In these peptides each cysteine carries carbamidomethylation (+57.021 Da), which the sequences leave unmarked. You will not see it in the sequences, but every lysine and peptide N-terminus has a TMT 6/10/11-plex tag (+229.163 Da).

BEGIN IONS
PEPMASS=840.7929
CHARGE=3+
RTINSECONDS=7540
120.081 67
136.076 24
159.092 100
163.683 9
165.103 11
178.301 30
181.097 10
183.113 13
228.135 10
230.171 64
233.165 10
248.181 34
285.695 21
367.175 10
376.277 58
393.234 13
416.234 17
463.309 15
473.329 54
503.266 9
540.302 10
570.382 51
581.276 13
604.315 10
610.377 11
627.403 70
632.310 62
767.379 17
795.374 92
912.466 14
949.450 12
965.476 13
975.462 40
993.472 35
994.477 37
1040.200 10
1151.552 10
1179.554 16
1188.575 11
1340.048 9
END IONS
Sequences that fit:
  ADSEYPTWLFQVNLGPPK (near certain, 99%)
PTMs: only the fixed ones; Calculated mass: 2519.3466 Da; Precursor error: +4.1 ppm; Matched intensity: 79%; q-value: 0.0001; Source protein: Large ribosomal subunit protein mL54 (Mrpl54, Q9CPW3); Location: 85-102; Neutral mass: 2519.357 Da
Fragment matches:
376.277: y1
473.329: y2
570.382: y3
285.695: y3++
627.403: y4
416.234: b2
503.266: b3
632.310: b4
795.374: b5
993.472: b7
1179.554: b8
610.377: y4-NH3
975.462: b7-H2O
604.315: a4
767.379: a5
965.476: a7
1151.552: a8
228.135: internal QV
120.081: imm F
136.076: imm Y
159.092: imm W
230.171: cleaved tag
994.477: b7 iso1

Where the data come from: Species sampled: Mus musculus. Conditions of this sample: material: spinal cord, Triton X-100 insoluble fraction; extract: 0.5% Triton X-100 insoluble fraction. The digest was prepared with trypsin. The mass spectrometer used for acquisition was Orbitrap Fusion Lumos.